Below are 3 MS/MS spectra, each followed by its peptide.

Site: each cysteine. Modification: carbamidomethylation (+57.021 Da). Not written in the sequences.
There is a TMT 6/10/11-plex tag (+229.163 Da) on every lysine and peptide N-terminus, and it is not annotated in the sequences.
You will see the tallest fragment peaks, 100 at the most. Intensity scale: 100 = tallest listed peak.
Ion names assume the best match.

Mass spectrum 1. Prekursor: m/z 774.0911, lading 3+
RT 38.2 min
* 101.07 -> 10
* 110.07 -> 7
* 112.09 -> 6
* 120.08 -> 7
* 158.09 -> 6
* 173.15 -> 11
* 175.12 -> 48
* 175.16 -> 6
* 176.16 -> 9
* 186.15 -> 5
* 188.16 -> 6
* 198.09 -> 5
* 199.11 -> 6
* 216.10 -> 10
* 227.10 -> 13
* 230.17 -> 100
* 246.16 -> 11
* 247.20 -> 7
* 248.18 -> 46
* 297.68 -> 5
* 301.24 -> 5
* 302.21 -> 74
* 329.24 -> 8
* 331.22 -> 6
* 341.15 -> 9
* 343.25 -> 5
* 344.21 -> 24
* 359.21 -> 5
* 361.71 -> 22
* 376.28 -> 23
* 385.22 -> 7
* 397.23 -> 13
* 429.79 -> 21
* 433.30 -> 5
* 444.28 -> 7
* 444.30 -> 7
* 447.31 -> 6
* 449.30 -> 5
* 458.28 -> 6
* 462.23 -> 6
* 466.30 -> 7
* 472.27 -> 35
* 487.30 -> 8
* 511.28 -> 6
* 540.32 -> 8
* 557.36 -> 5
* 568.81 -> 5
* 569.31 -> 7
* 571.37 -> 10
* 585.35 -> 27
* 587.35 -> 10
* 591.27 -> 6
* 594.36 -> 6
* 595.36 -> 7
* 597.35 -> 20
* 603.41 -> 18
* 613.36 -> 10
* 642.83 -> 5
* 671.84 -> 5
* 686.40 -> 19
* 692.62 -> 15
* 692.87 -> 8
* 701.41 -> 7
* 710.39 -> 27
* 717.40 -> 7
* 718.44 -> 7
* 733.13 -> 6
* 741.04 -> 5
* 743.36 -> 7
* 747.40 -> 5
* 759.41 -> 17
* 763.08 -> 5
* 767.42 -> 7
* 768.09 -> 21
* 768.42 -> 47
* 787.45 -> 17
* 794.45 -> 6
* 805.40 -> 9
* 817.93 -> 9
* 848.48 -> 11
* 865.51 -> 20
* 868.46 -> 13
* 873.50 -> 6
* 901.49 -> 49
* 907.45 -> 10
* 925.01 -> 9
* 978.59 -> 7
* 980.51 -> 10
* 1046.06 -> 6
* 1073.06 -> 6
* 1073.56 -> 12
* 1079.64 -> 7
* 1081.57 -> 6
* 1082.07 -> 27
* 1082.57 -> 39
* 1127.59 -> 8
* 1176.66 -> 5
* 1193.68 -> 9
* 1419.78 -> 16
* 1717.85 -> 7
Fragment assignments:
101.07	imm. Q
112.09	imm. R-NH3
120.08	imm. F
158.09	y1-NH3
175.12	y1
198.09	int TN-H2O
199.11	int PE-CO
216.10	int TN
227.10	int PE
230.17	whole tag
302.21	y3++
341.15	int NPE
344.21	b1
444.28	a2
472.27	b2
540.32	y7++
557.36	a3
585.35	b3
597.35	y8++
603.41	y3
686.40	b4
701.41	y4-NH3
710.39	y10++
718.44	y4
767.42	y11++
768.09	parent-H2O+++
768.42	parent-NH3+++
787.45	b5
817.93	y12++
848.48	y5-NH3
865.51	y5
868.46	y13++
873.50	a6
901.49	b6
925.01	y14++
978.59	y6
980.51	y15-NH3++
1079.64	y7
1127.59	b8
1176.66	y8-NH3
1193.68	y8
1419.78	y10
1717.85	b13
Rank 1: NQLTTNPENTIFDAKR (prob. 99%)

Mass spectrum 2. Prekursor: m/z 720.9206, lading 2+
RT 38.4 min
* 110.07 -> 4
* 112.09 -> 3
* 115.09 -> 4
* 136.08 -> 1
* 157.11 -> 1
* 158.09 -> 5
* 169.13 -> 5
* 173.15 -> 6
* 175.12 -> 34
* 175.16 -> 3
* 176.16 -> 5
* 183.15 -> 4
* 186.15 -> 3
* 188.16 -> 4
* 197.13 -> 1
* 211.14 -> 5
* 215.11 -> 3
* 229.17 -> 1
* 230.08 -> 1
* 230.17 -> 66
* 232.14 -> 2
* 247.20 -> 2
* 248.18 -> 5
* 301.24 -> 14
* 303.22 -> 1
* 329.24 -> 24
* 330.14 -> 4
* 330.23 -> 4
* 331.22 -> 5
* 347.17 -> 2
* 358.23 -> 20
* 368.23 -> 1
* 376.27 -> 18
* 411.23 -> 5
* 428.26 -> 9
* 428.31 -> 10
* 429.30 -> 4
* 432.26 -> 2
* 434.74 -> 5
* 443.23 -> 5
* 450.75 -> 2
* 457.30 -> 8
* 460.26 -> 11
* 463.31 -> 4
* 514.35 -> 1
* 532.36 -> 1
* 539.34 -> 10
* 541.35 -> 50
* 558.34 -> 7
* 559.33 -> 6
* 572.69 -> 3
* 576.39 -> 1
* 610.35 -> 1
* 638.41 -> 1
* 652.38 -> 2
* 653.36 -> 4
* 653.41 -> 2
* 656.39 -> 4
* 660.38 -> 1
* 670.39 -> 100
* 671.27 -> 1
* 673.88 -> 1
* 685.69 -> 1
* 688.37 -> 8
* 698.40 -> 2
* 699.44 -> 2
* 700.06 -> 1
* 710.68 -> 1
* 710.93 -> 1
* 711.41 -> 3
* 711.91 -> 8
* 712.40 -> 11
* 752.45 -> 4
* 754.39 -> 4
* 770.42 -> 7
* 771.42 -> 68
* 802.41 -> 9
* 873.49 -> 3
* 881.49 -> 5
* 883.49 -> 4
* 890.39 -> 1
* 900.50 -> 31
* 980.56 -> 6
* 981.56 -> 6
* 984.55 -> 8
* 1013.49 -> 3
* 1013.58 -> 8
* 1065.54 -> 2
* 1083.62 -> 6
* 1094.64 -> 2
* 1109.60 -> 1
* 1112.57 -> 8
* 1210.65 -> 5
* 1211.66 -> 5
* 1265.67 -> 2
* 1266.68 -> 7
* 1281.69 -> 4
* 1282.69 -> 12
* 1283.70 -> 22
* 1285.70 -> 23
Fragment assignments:
112.09	imm. R-NH3
157.11	y1-H2O
158.09	y1-NH3
175.12	y1
215.11	y2-NH3
230.17	whole tag
232.14	y2
330.23	a1
358.23	b1
411.23	y4-NH3
428.26	y4
429.30	a2
457.30	b2
541.35	y5
558.34	b3
653.41	b4-H2O
770.42	y7
883.49	y8
900.50	b6
984.55	y9
1013.58	b7
1083.62	y10
Rank 1: QVTINDLPVGR (prob. 99%)

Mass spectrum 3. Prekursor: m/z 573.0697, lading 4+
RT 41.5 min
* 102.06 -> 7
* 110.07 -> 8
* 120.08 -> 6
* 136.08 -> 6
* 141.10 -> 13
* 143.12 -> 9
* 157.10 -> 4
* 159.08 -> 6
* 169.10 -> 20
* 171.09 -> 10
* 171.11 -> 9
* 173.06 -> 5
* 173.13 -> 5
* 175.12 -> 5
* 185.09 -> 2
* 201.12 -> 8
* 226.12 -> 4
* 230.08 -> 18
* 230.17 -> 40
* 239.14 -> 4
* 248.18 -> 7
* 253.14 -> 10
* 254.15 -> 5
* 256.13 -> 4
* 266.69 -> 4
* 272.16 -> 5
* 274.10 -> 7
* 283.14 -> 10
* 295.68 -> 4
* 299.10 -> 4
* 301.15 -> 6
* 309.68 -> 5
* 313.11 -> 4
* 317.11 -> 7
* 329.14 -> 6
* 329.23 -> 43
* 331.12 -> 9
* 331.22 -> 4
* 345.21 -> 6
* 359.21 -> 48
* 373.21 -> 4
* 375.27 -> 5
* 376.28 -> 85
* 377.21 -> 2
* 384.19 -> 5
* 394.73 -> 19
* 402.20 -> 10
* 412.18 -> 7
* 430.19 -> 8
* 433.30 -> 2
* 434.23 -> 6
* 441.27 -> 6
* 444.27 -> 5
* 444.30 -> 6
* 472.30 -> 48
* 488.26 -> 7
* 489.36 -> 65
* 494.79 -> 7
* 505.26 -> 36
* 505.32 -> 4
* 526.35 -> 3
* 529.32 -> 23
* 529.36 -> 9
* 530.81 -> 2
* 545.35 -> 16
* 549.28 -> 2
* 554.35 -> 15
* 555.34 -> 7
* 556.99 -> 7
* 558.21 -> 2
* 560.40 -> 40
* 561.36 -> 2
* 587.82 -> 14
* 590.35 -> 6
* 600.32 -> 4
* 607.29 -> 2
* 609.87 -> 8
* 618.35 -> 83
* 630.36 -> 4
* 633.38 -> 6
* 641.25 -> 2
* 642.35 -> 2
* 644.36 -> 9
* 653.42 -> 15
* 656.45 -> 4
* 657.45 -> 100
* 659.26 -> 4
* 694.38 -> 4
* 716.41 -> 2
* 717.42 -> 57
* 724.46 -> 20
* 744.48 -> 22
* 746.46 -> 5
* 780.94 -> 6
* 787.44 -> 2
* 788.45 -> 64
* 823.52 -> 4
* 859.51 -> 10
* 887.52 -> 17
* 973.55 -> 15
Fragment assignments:
141.10	int PA-CO
143.12	int VA-CO
157.10	int GV
159.08	int TG
169.10	int PA
171.11	int VA
173.06	int GD
173.13	int VT-CO
185.09	int SP
201.12	int VT
230.08	int ND
230.17	whole tag
254.15	int AVT-H2O
256.13	int SPA
272.16	int AVT
274.10	int TGD
299.10	int NDS-H2O
317.11	int NDS
329.14	int VND
329.23	y4++
331.12	int TGDG
376.28	y1
377.21	b1
434.23	b2
441.27	b3-CH4SO
489.36	y2
505.26	b3
554.35	b4-CH4SO
560.40	y3
590.35	a4
618.35	b4
642.35	y11-H2O++
653.42	b5-CH4SO
657.45	y4
717.42	b5
724.46	b6-CH4SO
744.48	y5
788.45	b6
823.52	b7-CH4SO
859.51	y6
887.52	b7
973.55	y7
Rank 1: M(ox)GAIVAVTGDGVNDSPALK (prob. 99%)

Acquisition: Organism: Eriocheir sinensis. The digesting enzyme was trypsin. Run on Q Exactive HF, fragmented with HCD.